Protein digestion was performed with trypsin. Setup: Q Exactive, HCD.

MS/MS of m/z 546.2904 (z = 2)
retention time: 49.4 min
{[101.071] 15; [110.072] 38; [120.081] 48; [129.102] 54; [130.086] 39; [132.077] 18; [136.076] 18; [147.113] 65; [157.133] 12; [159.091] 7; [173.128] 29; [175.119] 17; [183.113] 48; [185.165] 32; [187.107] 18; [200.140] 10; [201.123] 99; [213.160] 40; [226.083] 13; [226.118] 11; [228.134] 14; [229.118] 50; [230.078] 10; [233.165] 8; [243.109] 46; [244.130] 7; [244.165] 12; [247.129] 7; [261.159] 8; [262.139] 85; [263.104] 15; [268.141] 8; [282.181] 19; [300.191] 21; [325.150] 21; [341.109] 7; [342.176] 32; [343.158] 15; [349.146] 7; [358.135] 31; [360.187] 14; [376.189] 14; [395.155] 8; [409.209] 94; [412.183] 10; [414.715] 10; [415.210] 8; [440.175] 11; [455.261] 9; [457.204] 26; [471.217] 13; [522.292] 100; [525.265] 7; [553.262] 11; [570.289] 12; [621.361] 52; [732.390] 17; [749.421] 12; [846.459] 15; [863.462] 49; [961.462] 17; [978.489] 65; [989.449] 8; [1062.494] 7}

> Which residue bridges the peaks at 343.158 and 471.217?
With a residue mass of 128.059, glutamine (Q) matches the gap of 128.059.

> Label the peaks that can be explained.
[(147.113, "y1 +K"), (262.139, "y2 +D"), (409.209, "y3 +F"), (522.292, "y4 +L"), (621.361, "y5 +V"), (749.421, "y6 +Q"), (863.462, "y7 +N"), (978.489, "y8 +N[Deamidated]"), (229.118, "b2 +LN[Deamidated]"), (343.158, "b3 +N"), (471.217, "b4 +Q"), (570.289, "b5 +V"), (129.102, "y1-18"), (130.086, "y1-17"), (244.130, "y2-18"), (732.390, "y6-17"), (961.462, "y8-17"), (325.150, "b3-18"), (553.262, "b5-17"), (201.123, "a2"), (185.165, "internal-VL-28"), (200.140, "internal-QV-28"), (213.160, "internal-VL"), (228.134, "internal-QV"), (230.078, "internal-N[Deamidated]N"), (233.165, "internal-LF-28"), (243.109, "internal-NQ"), (261.159, "internal-LF"), (263.104, "internal-FD"), (342.176, "internal-NQV"), (358.135, "internal-N[Deamidated]NQ"), (376.189, "internal-LFD"), (455.261, "internal-NQVL"), (457.204, "internal-N[Deamidated]NQV"), (101.071, "imm. Q"), (120.081, "imm. F")]

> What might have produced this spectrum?
LN[Deamidated]NQVLFDK
Est. probability: 99%

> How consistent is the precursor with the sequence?
Using the theoretical m/z of 546.2902, one obtains an error of +0.3 ppm.